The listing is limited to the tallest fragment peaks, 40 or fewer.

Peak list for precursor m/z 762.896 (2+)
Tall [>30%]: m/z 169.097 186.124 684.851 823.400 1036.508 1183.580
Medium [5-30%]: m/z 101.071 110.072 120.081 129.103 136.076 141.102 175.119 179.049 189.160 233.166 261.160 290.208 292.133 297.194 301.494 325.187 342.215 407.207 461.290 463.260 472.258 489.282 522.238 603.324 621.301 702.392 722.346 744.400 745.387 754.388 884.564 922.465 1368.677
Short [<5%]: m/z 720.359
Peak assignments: 120.081 [Imm-F]; 129.103 [a2]; 175.119 [y1]; 325.187 [b3-17]; 342.215 [b3]; 407.207 [y3]; 461.290 [a4]; 472.258 [b4-17]; 489.282 [b4]; 522.238 [y4]; 603.324 [b5]; 621.301 [y5]; 684.851 [y11^2]; 702.392 [b6]; 722.346 [y6]; 754.388 [parent-17^2]; 823.400 [y7]; 922.465 [y8]; 1036.508 [y9]; 1183.580 [y10]
Suggested sequence: GVK(+57.02)FNVTTVDMTR - highly likely
Mods: carbamidomethylation on K3 | Elemental formula: C65H109N19O21S | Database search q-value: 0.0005 | Residues the ladder does not order: G1-V2, M11-T12

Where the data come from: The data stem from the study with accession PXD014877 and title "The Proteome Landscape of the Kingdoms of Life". Experimental condition: organism: Gallus gallus; fraction: high-pH fraction 7. Peptides were generated by digestion with trypsin. Recorded with HCD fragmentation (instrument: Q Exactive).